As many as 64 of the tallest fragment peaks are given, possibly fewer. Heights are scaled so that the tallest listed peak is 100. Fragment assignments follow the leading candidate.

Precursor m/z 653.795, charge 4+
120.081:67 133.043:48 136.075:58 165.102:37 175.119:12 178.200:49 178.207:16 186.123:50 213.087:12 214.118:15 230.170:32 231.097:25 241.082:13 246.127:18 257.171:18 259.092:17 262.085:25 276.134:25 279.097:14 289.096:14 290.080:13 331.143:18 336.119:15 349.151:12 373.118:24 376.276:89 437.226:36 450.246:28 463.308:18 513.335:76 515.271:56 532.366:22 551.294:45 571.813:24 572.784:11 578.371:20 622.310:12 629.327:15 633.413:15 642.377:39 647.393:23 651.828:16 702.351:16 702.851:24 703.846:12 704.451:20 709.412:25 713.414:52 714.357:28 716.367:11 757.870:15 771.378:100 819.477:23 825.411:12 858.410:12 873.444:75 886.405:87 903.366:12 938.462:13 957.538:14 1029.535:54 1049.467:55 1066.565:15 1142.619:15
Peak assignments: 120.081 is Imm-F, 133.043 is Imm-C(cam), 230.170 is intact tag, 257.171 is y2²⁺, 276.134 is b2, 331.143 is C(cam)LG internal, 376.276 is y1, 437.226 is y5²⁺, 513.335 is y2, 515.271 is y7²⁺, 571.813 is y8²⁺, 642.377 is y3, 651.828 is y9²⁺, 702.351 is y10²⁺, 702.851 is y10²⁺ isotope, 713.414 is y4, 757.870 is y11-NH3²⁺, 873.444 is y5, 903.366 is b8-H2O, 1029.535 is y7, 1142.619 is y8
Sequences that fit:
- FQGPTC(cam)ETC(cam)QTC(cam)LGVC(cam)AEHK(tmt) (99%)
Modified residues: carbamidomethylation on C6, carbamidomethylation on C9, carbamidomethylation on C12, carbamidomethylation on C16 and a TMT 6/10/11-plex tag on K20
Calculated mass: 2611.1490 Da
Share of listed intensity explained: 43%
Protein match: Integrin beta-1 (Itgb1, P09055)
Location: 625-644
Observed mass: 2611.151 Da
Residues whose order the peaks leave open: F1-Q2, G3-Q10, G14-V15

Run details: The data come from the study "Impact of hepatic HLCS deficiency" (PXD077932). Species sampled: Mus musculus. Sample conditions: run type: fraction series; material: liver; genotype: Hlcs floxed; time: 24 h fasted; tmt mix: eGFP-injected control and iCre-injected Hlcs liver knockout; fraction: 22. Digestion protease: trypsin. For these measurements the instrument was Orbitrap Fusion Lumos and fragmentation was done by HCD.